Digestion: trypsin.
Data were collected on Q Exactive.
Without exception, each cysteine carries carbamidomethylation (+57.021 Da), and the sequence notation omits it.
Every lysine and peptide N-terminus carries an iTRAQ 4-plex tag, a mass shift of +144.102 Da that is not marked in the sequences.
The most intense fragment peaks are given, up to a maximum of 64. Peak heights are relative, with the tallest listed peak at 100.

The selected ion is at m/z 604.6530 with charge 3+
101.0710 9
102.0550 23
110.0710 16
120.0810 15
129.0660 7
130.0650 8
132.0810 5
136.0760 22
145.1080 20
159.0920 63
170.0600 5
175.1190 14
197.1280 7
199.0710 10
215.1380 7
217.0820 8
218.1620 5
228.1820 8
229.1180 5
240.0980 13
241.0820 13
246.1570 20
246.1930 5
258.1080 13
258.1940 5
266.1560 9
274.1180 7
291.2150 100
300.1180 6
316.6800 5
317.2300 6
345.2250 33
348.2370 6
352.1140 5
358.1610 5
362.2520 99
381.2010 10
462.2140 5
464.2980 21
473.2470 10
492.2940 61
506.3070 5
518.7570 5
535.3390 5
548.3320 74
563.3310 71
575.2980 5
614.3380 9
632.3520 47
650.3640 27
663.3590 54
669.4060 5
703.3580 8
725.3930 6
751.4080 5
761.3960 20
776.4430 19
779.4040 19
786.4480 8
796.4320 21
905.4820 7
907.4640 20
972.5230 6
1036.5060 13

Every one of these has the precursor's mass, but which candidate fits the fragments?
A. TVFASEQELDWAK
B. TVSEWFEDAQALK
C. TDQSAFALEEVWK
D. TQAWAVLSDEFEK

Result: A, TVFASEQELDWAK. The counts of b and y ions that match are 14 for A, 3 for B, 2 for C and 2 for D.

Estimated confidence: 99%
Peak labels: 101.0710 = imm(Q) | 102.0550 = imm(E) | 120.0810 = imm(F) | 145.1080 = whole tag | 159.0920 = imm(W) | 199.0710 = int SE-H2O | 217.0820 = int SE | 218.1620 = a1+ | 229.1180 = int LD | 240.0980 = int EQ-H2O | 246.1570 = b1+ | 258.1080 = int EQ | 266.1560 = y3-NH3++ | 291.2150 = y1+ | 317.2300 = a2+ | 345.2250 = b2+ | 358.1610 = int ELD | 362.2520 = y2+ | 464.2980 = a3+ | 492.2940 = b3+ | 535.3390 = a4+ | 548.3320 = y3+ | 563.3310 = b4+ | 632.3520 = b5-H2O+ | 650.3640 = b5+ | 663.3590 = y4+ | 751.4080 = a6+ | 761.3960 = b6-H2O+ | 776.4430 = y5+ | 779.4040 = b6+ | 905.4820 = y6+ | 907.4640 = b7+ | 1036.5060 = b8+